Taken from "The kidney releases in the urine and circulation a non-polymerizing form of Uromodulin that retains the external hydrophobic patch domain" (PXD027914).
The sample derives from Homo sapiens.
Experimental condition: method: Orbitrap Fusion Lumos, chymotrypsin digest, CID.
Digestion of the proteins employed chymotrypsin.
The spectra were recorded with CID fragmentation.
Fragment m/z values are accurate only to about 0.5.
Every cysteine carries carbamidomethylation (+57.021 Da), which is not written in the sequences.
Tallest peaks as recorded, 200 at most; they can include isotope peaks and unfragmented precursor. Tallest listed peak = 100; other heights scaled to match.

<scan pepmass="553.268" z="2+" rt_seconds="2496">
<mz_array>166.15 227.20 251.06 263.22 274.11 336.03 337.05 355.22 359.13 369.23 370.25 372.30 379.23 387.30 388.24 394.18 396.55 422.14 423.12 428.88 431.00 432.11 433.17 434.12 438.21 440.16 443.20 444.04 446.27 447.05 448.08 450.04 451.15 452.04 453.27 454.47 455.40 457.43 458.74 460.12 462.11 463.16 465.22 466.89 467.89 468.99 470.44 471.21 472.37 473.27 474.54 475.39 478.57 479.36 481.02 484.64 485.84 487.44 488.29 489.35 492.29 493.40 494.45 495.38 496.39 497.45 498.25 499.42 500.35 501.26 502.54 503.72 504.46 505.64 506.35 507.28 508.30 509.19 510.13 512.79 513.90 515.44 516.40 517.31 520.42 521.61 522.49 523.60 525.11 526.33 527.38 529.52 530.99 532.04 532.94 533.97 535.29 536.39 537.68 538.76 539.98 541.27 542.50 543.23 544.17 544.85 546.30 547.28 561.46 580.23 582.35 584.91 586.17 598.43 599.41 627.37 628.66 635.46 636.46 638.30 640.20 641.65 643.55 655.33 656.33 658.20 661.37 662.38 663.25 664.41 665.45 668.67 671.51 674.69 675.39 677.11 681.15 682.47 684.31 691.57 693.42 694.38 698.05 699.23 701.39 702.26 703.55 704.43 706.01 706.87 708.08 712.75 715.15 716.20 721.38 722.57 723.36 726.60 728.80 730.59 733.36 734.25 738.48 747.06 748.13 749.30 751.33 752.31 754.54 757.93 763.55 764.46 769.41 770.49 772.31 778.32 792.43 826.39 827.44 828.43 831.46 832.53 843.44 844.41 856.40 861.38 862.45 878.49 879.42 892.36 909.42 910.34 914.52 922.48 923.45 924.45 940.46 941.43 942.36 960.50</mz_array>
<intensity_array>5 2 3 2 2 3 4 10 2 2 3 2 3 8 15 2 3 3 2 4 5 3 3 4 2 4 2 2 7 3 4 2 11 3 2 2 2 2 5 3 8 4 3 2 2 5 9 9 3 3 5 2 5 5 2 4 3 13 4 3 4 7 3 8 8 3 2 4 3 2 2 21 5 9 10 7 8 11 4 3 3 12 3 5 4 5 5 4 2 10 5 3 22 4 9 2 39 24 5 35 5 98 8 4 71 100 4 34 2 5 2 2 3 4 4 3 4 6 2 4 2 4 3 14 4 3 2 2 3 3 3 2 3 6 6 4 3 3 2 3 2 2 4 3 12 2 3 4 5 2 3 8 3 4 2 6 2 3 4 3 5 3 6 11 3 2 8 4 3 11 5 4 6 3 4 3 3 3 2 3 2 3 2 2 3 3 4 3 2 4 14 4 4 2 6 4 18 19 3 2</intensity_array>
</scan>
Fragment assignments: {"166.15": "y1 +F", "451.15": "y4 +NGN", "580.23": "y5 +E", "751.33": "y7 +GN", "227.20": "b2 +IL", "355.22": "b3 +Q", "526.33": "b5 +GN", "655.33": "b6 +E", "769.41": "b7 +N", "826.39": "b8 +G", "940.46": "b9 +N", "508.30": "b5-18", "509.19": "b5-17", "544.17": "parent-18(2+)", "452.04": "y4 M+1", "510.13": "b5-17 M+1", "656.33": "b6 M+1", "770.49": "b7 M+1", "827.44": "b8 M+1"}
Sequences that fit: {"ILQGNENGNF": "99%"}
Formula: C47H72N14O17; Intensity explained: 16%; Bond coverage: 7 of 9; From protein: Desmocollin-1 (DSC1, Q08554); Location: 394-403; Protein's organism: Homo sapiens; Termini: one end was not made by the enzyme; Residues the ladder does not order: G4-N5